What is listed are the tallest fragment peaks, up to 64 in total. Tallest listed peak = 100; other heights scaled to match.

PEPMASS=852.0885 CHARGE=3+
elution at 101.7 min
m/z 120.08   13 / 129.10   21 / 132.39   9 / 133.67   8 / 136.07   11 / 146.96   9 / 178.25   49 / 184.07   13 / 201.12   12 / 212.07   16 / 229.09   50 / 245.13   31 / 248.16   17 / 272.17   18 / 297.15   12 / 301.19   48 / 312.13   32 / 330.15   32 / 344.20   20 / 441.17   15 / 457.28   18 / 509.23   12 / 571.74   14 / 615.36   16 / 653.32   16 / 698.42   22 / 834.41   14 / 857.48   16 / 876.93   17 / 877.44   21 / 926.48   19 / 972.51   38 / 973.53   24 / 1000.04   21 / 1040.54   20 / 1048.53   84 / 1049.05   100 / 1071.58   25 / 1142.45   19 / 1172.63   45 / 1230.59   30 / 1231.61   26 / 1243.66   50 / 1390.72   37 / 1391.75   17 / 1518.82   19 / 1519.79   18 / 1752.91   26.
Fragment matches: 272.17 [y2 +PR], 615.36 [y5 +TNK], 857.48 [y7 +EL], 972.51 [y8 +D], 1071.58 [y9 +V], 1172.63 [y10 +T], 1243.66 [y11 +A], 1390.72 [y12 +F], 1518.82 [y13 +Q], 1752.91 [y15 +SF], 926.48 [y16^2 +V], 1048.53 [y18^2 +PF], 229.09 [b2 +NN], 330.15 [b3 +T], 212.07 [b2-NH3], 312.13 [b3-H2O], 441.17 [b4-H2O], 201.12 [internal TV], 245.13 [internal PF], 457.28 [internal LTNK], 120.08 [imm. F]
Sequence: NNTEPFVSFQFATVDELTNKPR
Estimated probability: 0.99
Modifications: none
Formula: C114H172N30O37
Mass error: -2.5 ppm
Share of listed intensity explained: 50%
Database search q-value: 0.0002
Order not fixed by the main ion series: P5-F6, S8-F9, E16-L17, T18-K20, P21-R22

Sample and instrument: Sample conditions: organism: Saccharomyces cerevisiae. Peptides were produced with trypsin as the protease. Acquired with HCD fragmentation.